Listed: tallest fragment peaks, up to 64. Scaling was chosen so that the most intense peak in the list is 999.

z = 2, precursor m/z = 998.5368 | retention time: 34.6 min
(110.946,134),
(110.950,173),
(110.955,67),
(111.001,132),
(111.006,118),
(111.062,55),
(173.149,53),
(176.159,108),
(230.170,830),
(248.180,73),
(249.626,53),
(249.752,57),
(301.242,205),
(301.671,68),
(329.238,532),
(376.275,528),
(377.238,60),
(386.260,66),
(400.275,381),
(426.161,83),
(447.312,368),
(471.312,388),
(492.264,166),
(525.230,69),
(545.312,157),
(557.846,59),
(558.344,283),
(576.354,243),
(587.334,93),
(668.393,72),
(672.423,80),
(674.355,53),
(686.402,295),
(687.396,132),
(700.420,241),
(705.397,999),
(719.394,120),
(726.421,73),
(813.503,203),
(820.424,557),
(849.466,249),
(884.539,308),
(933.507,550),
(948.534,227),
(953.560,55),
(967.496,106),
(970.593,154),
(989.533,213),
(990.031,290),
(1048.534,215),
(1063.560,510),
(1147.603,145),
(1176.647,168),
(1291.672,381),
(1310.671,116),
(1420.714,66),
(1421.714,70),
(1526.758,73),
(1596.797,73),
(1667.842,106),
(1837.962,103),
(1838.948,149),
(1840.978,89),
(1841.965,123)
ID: (+229.16)-VAASQYVDLN(+0.98)EEAK(+229.16)
Conf.: 99%
Also possible: nothing close
PTMs: a TMT 6/10/11-plex tag on the N-terminus, deamidation on N10 and a TMT 6/10/11-plex tag on K14 | Formula: C82[13C]8H144N18[15N]2O30 | Precursor mass error: +1.2 ppm | Intensity explained: 70% | Bond coverage: 13 of 13 | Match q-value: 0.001 | Protein: CoB--CoM heterodisulfide reductase iron-sulfur subunit A family protein (DQK91_00235, A0A6P1ZKR0) | Protein's organism: Oceanidesulfovibrio marinus | Observed mass: 1995.059 Da | Residues whose order the peaks leave open: none
Matched peaks:
230.170 → whole tag
301.242 → a1
329.238 → b1
376.275 → y1
400.275 → b2
447.312 → y2
471.312 → b3
558.344 → b4
576.354 → y3
668.393 → b5-H2O
686.402 → b5
705.397 → y4
820.424 → y5
849.466 → b6
933.507 → y6
948.534 → b7
989.533 → precursor-H2O(2+)
990.031 → precursor-H2O(2+) 13C
1048.534 → y7
1063.560 → b8
1147.603 → y8
1176.647 → b9
1291.672 → b10
1310.671 → y9
1420.714 → b11
1421.714 → b11 13C
1596.797 → y12
1667.842 → y13

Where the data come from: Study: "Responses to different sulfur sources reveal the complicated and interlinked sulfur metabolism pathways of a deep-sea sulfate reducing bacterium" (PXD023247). The sample derives from Oceanidesulfovibrio marinus. Sample details: run type: fraction series; strain: CS1; material: cells. Protease used: trypsin. The spectra come from Q Exactive Plus, and fragmentation was by HCD.